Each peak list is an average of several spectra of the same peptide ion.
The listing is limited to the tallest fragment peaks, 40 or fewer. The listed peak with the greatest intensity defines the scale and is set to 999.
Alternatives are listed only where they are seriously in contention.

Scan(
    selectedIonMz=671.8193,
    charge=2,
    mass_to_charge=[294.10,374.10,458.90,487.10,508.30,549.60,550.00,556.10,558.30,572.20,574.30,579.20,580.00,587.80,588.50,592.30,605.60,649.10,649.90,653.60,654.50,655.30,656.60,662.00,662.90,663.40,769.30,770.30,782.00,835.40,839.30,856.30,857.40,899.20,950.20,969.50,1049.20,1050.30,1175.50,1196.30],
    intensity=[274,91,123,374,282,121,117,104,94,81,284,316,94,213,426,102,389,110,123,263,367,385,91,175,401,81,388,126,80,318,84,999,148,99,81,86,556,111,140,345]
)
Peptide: Q(-17.03)DFLSNFDVFK - 99%
Modified residues: cyclisation to pyroglutamate on Q1 | Calculated mass: 1341.6241 Da | Share of listed intensity explained: 60%
Fragment matches:
- y(2), 294.10
- b(3), 374.10
- b(4), 487.10
- y(4), 508.30
- b(5)-H2O, 556.10
- b(5), 574.30
- y(5), 655.30
- precursor-H2O(2+), 662.90
- y(6), 769.30
- y(6) M+1, 770.30
- b(7), 835.40
- y(7)-NH3, 839.30
- y(7), 856.30
- y(7) M+1, 857.40
- b(8), 950.20
- y(8), 969.50
- b(9), 1049.20
- b(9) M+1, 1050.30
- b(10), 1196.30

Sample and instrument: The material is from Rattus norvegicus. The data were collected using CID fragmentation. The fragment scans are low resolution (about ±0.5 m/z).